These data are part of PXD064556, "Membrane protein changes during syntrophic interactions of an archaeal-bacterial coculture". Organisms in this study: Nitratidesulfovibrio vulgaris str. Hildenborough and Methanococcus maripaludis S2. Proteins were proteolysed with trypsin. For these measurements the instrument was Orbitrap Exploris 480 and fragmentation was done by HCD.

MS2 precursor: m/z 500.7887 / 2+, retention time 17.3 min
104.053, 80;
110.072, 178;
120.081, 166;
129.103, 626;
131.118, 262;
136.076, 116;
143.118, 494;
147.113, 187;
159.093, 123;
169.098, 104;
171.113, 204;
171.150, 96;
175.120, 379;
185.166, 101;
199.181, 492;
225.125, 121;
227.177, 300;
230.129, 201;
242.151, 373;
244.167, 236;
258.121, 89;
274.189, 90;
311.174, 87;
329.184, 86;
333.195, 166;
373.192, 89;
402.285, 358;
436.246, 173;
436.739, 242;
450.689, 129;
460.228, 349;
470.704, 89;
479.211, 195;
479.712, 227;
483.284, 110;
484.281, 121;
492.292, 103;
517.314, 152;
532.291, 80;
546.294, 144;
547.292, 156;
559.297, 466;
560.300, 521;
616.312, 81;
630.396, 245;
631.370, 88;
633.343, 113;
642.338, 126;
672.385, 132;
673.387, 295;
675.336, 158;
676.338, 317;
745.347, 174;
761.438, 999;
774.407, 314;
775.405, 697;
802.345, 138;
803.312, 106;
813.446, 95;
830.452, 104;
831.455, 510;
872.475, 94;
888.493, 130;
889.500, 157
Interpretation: GIGTIVGNGGR [very likely]
Modified residues: none; Mass error: +16.7 ppm; Explained intensity: 16%; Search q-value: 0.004
Ions assigned: a2 = 143.118, b2 = 171.113, y1 = 175.120, b4-H2O = 311.174, b4 = 329.184, y5 = 460.228, y6 = 559.297, y7 = 672.385, y9 = 830.452